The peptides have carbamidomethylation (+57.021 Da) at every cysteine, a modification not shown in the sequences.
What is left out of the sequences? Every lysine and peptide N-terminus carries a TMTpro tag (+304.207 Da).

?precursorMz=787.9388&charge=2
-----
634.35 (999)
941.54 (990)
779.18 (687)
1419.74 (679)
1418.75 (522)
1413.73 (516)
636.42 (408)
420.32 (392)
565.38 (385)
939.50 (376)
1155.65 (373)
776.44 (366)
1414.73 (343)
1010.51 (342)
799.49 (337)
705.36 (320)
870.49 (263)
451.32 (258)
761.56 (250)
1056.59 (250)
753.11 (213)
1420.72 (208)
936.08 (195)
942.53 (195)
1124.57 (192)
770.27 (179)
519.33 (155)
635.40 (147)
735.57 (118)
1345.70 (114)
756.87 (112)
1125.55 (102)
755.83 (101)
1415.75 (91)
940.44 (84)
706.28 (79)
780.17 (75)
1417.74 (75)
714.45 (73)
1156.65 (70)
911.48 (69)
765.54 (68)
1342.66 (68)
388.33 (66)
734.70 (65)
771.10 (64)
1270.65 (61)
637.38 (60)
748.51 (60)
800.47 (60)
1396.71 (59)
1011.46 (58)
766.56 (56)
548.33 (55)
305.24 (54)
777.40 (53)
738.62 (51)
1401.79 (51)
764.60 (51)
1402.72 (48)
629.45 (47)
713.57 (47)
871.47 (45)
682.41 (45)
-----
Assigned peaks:
ion	m/z
y1	451.32
y2	565.38
y3	636.42
y4	799.49
y5	870.49
y6	941.54
y7	1056.59
y8	1155.65
b1	420.32
b2	519.33
b3	634.35
b4	705.36
b5	776.44
b6	939.50
b7	1010.51
b8	1124.57
y2-NH3	548.33
a5	748.51
a6	911.48
prec-H2O++	779.18
b3 13C	635.40
y3 13C	637.38
b4 13C	706.28
b5 13C	777.40
y4 13C	800.47
y5 13C	871.47
b6 13C	940.44
y6 13C	942.53
b7 13C	1011.46
b8 13C	1125.55
y8 13C	1156.65
Rank 1: DVDAAYANK (99%)
PTMs: only the fixed ones; Chemical formula: C57[13C]14H113N13[15N]4O22; Calculated monoisotopic mass: 1573.8597 Da; Mass error: +2.1 ppm; Matched intensity: 63%; Cleavages seen: 8 of 8; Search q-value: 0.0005; Source protein: Keratin, type II cytoskeletal 71 (KRT71, Q3SY84); Position in protein: 240-248; Order not shown by the fragments: none

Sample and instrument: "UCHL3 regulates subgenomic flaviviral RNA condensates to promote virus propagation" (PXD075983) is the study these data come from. Organism: Homo sapiens. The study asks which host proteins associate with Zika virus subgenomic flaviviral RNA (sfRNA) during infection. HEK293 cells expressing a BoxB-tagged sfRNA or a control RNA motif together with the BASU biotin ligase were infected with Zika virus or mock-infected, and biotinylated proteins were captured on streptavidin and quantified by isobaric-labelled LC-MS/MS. Experimental condition: strain: HEK293; material: streptavidin pulldown of cell lysate; extract: biotinylated proteins (BASU proximity labelling, streptavidin enrichment); mixed conditions: ZIKV sfRNA-BoxB or control RNA motif, Zika virus or mock infection. Proteins were subjected to digestion with trypsin. How were the spectra acquired? On Q Exactive HF, using CID. Low-resolution MS/MS; allow 0.5 m/z on fragment masses.